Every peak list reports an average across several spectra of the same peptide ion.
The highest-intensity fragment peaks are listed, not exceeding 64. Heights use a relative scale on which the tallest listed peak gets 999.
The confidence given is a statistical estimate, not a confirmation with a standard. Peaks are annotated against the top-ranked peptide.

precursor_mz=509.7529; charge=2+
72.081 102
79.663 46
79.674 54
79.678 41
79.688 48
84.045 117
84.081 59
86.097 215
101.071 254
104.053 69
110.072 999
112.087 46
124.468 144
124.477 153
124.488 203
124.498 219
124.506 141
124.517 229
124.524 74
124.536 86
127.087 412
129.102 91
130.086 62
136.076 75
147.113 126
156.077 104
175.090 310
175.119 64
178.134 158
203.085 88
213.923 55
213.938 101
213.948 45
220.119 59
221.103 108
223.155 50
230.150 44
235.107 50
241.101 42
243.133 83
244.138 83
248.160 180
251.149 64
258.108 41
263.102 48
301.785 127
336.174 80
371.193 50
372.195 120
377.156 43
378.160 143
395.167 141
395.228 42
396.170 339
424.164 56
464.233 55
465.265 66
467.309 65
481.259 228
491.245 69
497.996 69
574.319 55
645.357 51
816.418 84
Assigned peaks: 147.113 y1+ +K; 574.319 y5+; 645.357 y6+ +A; 816.418 y8+ +GN; 203.085 b2+ +AM; 129.102 y1-H2O+; 130.086 y1-NH3+; 175.090 a2+; 84.045 Imm-E-H2O; 84.081 Imm-K-NH3; 86.097 Imm-L/I; 104.053 Imm-M
Interpretation: AMGNAAENIK [strong, 90%]
Mods: none
Elemental formula: C41H71N13O15S
Intensity explained: 17%
Protein match: Sugar phosphatase YbiV (ybiV, P75792)
Position in protein: 231-240
Order not shown by the fragments: A1-M2, G3-N4, A6-I9

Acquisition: Organism of origin: Escherichia coli. Spectra were acquired by HCD fragmentation.